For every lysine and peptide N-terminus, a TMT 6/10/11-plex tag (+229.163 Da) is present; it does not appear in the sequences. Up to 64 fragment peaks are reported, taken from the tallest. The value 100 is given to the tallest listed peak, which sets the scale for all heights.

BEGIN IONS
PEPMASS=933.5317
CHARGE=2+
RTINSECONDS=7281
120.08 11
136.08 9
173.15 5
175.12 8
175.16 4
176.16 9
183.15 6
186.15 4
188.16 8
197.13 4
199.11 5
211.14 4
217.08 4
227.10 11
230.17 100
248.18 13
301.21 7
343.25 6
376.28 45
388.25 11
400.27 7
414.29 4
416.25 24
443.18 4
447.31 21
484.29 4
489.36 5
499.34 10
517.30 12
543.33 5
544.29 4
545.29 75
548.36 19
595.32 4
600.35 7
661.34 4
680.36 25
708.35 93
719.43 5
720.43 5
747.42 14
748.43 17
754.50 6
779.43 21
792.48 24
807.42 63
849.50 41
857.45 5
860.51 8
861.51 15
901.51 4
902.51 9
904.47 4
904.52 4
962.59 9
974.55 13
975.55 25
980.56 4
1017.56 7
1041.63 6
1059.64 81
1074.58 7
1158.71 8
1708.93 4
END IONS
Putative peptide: WEYVPLGPFTAK
Match probability: 99%
Elemental formula: C86[13C]8H138N16[15N]2O21 | Mass error: -0.2 ppm | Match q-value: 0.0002 | Protein: Fumarylacetoacetase (Faa, Q9VZI8) | Organism: Drosophila melanogaster
Fragment assignments: 376.28 is y1; 447.31 is y2; 548.36 is y3; 792.48 is y5; 849.50 is y6; 962.59 is y7; 1059.64 is y8; 1158.71 is y9; 416.25 is b1; 545.29 is b2; 708.35 is b3; 807.42 is b4; 904.47 is b5; 1017.56 is b6; 1074.58 is b7; 1041.63 is y8-18; 388.25 is a1; 517.30 is a2; 680.36 is a3; 779.43 is a4; 183.15 is internal PL-28; 197.13 is internal VP; 211.14 is internal PL; 120.08 is immonium F; 136.08 is immonium Y; 230.17 is intact tag

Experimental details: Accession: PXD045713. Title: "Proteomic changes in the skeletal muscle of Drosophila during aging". Taxon: Drosophila melanogaster. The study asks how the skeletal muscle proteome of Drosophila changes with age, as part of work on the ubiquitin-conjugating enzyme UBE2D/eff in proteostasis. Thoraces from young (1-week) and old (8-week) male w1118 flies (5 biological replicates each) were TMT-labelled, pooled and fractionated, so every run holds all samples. The sample: run type: fraction series; strain: w1118; material: thorax (skeletal muscle), male; mixed conditions: age 1 week and 8 weeks; fraction: 14. Proteolysis was carried out with trypsin. The peptide ions were fragmented by HCD; the mass spectrometer was Orbitrap Fusion.